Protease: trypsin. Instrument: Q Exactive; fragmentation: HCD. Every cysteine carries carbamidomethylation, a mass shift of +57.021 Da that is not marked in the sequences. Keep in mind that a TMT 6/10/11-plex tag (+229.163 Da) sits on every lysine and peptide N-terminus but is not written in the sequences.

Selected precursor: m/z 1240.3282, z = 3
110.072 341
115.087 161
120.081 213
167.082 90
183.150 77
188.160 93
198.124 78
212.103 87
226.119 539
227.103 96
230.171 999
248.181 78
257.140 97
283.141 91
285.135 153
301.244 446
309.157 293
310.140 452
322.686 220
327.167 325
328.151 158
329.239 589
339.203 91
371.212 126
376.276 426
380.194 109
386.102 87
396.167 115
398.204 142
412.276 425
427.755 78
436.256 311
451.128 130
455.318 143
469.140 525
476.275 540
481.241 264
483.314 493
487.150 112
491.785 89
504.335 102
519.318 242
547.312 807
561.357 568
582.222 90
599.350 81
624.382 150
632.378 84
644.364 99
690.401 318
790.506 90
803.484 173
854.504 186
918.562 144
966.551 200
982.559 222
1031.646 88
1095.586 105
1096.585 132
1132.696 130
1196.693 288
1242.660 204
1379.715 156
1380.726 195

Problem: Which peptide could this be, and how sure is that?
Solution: VM(+15.99)APPLQITPQTATVAFDNVHFEYIEGQK [high]

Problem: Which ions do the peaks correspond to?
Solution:
ion	m/z
whole tag	230.171
b3	547.312
b1	329.239
y3	561.357
b2	476.275
internal PQ	226.119
b3-CH4SO	483.314
a1	301.244
y1	376.276
b2-CH4SO	412.276
imm H	110.072
internal TPQ	327.167
y4	690.401
internal PPLQ	436.256
internal TPQ-H2O	309.157
b9	1196.693
a3	519.318
b7	982.559
imm F	120.081
y8	1242.660
y6	966.551
y9 M+1	1380.726
b6	854.504
y5	803.484
y9	1379.715
internal HF	285.135
b7-CH4SO	918.562
internal PQTA	398.204
y7 M+1	1096.585
b9-CH4SO	1132.696
y7	1095.586
y2	504.335
b4	644.364
internal HF-CO	257.140
internal PLQ	339.203
b6-CH4SO	790.506
b8-CH4SO	1031.646
internal PQ-CO	198.124

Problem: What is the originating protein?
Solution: Iron-sulfur clusters transporter ABCB7, mitochondrial (Abcb7, Q61102), residues 458 to 486.

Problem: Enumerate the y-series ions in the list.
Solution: y1, y2, y3, y4, y5, y6, y7, y8 and y9.

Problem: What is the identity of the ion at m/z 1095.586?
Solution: The annotation at m/z 1095.586 is y7, which stands for the last 7 residues (EYIEGQK), charge 1+.